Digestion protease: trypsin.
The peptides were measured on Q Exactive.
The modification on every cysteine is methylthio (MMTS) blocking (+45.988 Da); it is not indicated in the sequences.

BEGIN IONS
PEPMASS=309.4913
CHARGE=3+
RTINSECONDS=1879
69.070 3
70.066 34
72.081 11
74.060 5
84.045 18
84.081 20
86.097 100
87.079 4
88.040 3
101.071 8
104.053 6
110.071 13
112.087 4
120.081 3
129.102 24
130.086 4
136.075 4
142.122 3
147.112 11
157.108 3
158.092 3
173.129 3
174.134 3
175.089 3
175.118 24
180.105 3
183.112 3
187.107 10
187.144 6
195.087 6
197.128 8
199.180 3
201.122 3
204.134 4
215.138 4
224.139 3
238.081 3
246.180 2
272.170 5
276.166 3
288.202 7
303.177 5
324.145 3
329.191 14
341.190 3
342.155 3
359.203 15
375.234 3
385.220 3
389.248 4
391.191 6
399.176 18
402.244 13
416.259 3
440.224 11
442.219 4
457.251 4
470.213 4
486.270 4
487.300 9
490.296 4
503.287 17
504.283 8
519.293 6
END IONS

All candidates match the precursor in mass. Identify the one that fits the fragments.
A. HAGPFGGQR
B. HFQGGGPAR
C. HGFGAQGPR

C.

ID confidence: secure, 99%
Annotated peaks: y1+ (175.118), y2+ (272.170), y3+ (329.191), y4+ (457.251), b2+ (195.087), b3+ (342.155), b4+ (399.176), b5+ (470.213), y1-H2O+ (157.108), y1-NH3+ (158.092), y4-NH3+ (440.224), b3-H2O+ (324.145), a5+ (442.219), imm P (70.066), imm Q-NH3 (84.045), imm Q (101.071), imm H (110.071), imm R-NH3 (112.087), imm F (120.081)